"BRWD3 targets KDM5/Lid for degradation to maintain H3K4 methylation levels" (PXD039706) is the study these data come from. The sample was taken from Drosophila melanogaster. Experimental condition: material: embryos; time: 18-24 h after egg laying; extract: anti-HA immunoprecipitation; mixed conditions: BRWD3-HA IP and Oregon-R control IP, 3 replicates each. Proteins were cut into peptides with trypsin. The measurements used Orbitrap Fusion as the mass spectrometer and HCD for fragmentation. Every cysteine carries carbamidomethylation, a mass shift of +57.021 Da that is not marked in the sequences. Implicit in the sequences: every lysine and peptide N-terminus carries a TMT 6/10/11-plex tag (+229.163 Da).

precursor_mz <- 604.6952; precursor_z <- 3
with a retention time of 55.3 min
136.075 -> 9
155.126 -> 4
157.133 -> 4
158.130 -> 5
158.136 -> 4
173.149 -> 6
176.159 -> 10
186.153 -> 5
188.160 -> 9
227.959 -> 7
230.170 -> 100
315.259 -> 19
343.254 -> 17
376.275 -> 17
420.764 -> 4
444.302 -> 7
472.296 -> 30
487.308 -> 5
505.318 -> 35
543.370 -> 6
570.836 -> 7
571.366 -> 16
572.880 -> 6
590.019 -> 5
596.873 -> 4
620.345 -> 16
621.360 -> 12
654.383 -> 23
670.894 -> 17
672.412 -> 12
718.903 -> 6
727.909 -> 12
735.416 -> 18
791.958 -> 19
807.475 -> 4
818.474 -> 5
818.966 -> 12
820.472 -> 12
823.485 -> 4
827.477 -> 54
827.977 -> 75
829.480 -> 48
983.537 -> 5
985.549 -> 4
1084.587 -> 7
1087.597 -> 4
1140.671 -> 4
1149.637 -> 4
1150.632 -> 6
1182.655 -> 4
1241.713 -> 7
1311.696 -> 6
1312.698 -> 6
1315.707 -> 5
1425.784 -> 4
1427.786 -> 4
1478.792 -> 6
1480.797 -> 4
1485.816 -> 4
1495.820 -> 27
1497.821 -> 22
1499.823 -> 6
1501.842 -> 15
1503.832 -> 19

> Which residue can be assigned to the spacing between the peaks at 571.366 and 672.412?
A difference of 101.046 is observed; it matches threonine (T), residue mass 101.048.

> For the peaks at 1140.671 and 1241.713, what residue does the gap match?
Delta = 101.042; match: threonine (T) (residue mass 101.048).

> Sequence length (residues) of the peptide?
Length: 9 residues.

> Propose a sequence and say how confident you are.
IEVTYKDEK (confidence 0.99)

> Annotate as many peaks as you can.
mz,ion
376.275,y1
505.318,y2
620.345,y3
1140.671,y5
570.836,y5 2+
1241.713,y6
621.360,y6 2+
670.894,y7 2+
735.416,y8 2+
343.254,b1
472.296,b2
571.366,b3
672.412,b4
596.873,b6 2+
654.383,b7 2+
718.903,b8 2+
487.308,y2-H2O
315.259,a1
444.302,a2
543.370,a3
136.075,immonium Y
230.170,intact tag

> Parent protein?
Heat shock 70 kDa protein cognate 4 (Hsc70-4, P11147), residues 103 to 111.